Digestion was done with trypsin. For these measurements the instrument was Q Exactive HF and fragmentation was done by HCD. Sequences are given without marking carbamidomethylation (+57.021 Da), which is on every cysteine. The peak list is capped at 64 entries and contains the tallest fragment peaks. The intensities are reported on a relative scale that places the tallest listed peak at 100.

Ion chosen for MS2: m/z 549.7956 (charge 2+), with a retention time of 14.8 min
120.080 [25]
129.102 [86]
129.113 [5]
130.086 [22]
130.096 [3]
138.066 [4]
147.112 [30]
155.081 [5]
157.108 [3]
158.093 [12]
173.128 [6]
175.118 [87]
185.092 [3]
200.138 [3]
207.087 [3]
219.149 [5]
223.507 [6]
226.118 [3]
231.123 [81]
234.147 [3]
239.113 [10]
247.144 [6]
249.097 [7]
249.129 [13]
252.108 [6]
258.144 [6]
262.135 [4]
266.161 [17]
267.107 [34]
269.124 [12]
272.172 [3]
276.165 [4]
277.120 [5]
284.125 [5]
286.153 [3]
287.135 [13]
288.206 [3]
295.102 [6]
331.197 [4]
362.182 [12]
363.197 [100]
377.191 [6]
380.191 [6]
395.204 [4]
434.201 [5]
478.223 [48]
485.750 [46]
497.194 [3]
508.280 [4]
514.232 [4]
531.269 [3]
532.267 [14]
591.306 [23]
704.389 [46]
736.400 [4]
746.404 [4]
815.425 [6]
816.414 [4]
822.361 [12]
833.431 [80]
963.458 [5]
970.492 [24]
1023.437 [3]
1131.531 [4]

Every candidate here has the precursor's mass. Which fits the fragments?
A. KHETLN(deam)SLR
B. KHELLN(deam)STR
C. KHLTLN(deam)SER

B - KHELLN(deam)STR.

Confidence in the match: 0.99
Interpreted peaks: 363.197 y_3, 175.118 y_1, 833.431 y_7, 478.223 y_4, 704.389 y_6, 485.750 y_8^2, 267.107 HE internal, 970.492 y_8, 591.306 y_5, 266.161 b_2, 362.182 HEL-18 internal, 158.093 y_1-17, 239.113 HE-28 internal, 249.097 HE-18 internal, 377.191 b_3-18, 815.425 y_7-18, 380.191 HEL internal, 129.113 immonium R, 395.204 b_3, 736.400 b_6, 276.165 y_2, 508.280 b_4, 157.108 y_1-18